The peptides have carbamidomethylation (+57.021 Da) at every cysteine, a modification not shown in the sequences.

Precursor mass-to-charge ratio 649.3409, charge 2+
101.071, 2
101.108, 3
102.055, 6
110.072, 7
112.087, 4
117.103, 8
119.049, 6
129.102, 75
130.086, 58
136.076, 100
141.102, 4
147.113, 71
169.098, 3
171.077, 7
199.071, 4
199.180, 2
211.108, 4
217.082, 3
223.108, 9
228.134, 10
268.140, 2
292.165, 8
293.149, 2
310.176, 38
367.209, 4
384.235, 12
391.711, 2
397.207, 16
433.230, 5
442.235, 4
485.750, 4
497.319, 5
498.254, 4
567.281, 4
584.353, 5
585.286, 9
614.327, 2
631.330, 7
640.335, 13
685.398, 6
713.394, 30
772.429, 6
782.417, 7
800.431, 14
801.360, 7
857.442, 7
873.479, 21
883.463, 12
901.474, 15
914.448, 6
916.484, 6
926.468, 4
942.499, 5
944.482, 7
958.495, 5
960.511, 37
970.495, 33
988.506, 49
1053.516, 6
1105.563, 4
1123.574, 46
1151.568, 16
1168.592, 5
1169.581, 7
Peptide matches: {"VQRLSESTSYK": "very high, 99%"}
Calculated mass: 1296.6674 Da | Source protein: Fibronectin type-III domain-containing protein 3A (Fndc3a, Q8BX90) | Location: 1010-1020 | Precursor neutral mass: 1296.667 Da | Residues the ladder does not order: V1-Q2
Peak labels:
mz,ion
101.071,imm Q
101.108,imm K
102.055,imm E
112.087,imm R-NH3
129.102,y1-H2O
130.086,y1-NH3
136.076,imm Y
147.113,y1
199.071,internal-SE-H2O
211.108,b2-NH3
217.082,internal-SE
228.134,b2
292.165,y2-H2O
293.149,y5++
310.176,y2
367.209,b3-NH3
384.235,b3
391.711,b7-H2O++
397.207,y3
442.235,b8-H2O++
485.750,b9-H2O++
497.319,b4
498.254,y4
567.281,y5-H2O
584.353,b5
585.286,y5
640.335,p-H2O++
685.398,a6
713.394,b6
772.429,a7
782.417,b7-H2O
800.431,b7
801.360,y7
873.479,a8
883.463,b8-H2O
901.474,b8
914.448,y8
960.511,a9
970.495,b9-H2O
988.506,b9
1053.516,y9-NH3
1123.574,a10
1151.568,b10

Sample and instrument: The sample was obtained from Mus musculus. Experimental condition: fraction: SAX fraction pH 11. Cleavage enzyme: trypsin. These are HCD spectra.